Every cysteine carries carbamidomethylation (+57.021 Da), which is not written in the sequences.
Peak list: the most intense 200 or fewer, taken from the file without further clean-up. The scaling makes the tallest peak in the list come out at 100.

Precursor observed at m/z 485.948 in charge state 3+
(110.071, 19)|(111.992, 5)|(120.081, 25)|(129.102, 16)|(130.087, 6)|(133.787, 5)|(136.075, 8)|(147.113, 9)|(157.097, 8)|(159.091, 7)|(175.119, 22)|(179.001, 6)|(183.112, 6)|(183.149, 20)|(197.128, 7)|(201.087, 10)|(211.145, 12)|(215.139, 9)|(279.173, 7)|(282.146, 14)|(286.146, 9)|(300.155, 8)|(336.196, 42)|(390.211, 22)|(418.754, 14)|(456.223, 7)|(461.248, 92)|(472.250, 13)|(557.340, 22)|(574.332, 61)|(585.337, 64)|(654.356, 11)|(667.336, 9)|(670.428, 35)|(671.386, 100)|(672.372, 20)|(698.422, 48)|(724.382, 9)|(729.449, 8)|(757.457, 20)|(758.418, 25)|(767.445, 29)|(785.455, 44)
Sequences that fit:
#1 LRDSILSPLASQR, near certain, 99%
Mods: none | Chemical formula: C62H110N20O20 | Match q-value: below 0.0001 | Protein match: Uncharacterized protein (TGME49_269290, S8GIN8) | Residues: 3243-3255 | Taxon: Toxoplasma gondii | Neutral mass: 1454.822 Da
Fragment ions: 175.119 = y1, 183.149 = int PL-28, 211.145 = int PL, 336.196 = y6^2+, 390.211 = y3, 461.248 = y4, 472.250 = b4, 557.340 = a5, 574.332 = y5, 585.337 = b5, 654.356 = y6-17, 670.428 = a6, 671.386 = y6, 698.422 = b6, 757.457 = a7, 758.418 = y7, 767.445 = b7-18, 785.455 = b7

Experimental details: Species: Toxoplasma gondii ME49. Recorded for this sample: strain: ME49; extract: in-gel tryptic digest. Protein cleavage by trypsin. MS used: Orbitrap Eclipse.